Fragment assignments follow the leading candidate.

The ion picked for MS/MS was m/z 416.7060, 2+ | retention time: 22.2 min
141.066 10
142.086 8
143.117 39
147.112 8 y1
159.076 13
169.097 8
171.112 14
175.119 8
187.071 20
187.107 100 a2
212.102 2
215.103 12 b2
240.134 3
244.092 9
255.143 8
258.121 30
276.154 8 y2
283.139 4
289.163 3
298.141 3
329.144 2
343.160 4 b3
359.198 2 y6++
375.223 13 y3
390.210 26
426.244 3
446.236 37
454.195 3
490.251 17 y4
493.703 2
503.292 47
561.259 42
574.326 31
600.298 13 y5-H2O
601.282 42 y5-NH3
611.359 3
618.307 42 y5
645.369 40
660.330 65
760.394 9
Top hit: DVQDVEK, 99%
Formula: C34H57N9O15
Precursor error: +0.0 ppm
Matched intensity: 35%
Backbone bonds with an ion: 6 of 6
Observed mass: 831.397 Da
Stretches of unproven order: none

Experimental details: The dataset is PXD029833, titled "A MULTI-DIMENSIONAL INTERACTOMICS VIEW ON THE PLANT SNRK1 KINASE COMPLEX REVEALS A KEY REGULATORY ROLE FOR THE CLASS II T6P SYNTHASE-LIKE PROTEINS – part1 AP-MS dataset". Species of origin: Arabidopsis thaliana. The peptides result from digestion with trypsin.